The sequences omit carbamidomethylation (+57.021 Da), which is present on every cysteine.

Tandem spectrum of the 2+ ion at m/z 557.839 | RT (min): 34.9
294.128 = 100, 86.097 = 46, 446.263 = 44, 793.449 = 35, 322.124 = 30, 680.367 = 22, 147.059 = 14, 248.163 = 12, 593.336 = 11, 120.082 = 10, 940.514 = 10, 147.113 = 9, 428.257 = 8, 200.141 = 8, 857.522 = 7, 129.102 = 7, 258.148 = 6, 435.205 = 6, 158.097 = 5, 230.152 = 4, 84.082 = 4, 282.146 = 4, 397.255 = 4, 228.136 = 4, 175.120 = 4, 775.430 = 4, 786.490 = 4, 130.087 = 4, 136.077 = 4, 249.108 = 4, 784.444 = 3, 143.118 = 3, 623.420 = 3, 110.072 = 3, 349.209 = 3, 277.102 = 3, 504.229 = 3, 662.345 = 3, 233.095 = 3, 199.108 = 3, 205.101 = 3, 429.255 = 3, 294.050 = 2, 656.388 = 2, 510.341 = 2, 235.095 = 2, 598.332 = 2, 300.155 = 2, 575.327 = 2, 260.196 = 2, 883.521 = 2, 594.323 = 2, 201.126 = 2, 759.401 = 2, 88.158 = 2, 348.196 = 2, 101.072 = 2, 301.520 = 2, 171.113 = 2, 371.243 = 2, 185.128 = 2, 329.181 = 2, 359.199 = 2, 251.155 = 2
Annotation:
mz,ion
86.097,immonium L/I
147.113,y1
857.522,y7
129.102,y1-H2O
258.148,b3
230.152,a3
397.255,y3
786.490,y6
130.087,y1-NH3
136.077,immonium Y
623.420,y5
110.072,immonium H
510.341,y4
260.196,y2
329.181,b4
Putative peptide: SGIAYILHLK
Confidence: secure
Lower-ranked matches: none close
Share of listed intensity explained: 21% | Bonds covered: 7 of 9 | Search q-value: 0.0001 | Taxon: Homo sapiens | Residues whose order the peaks leave open: S1-I3

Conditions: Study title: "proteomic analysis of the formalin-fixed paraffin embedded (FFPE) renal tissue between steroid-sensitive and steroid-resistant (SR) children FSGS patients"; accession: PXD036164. The sample derives from Homo sapiens. Sample conditions: material: kidney biopsy, formalin-fixed paraffin-embedded; clinical group: focal segmental glomerulosclerosis (children). The protease used was trypsin. Tandem mass spectra were obtained on Q Exactive HF by means of HCD fragmentation.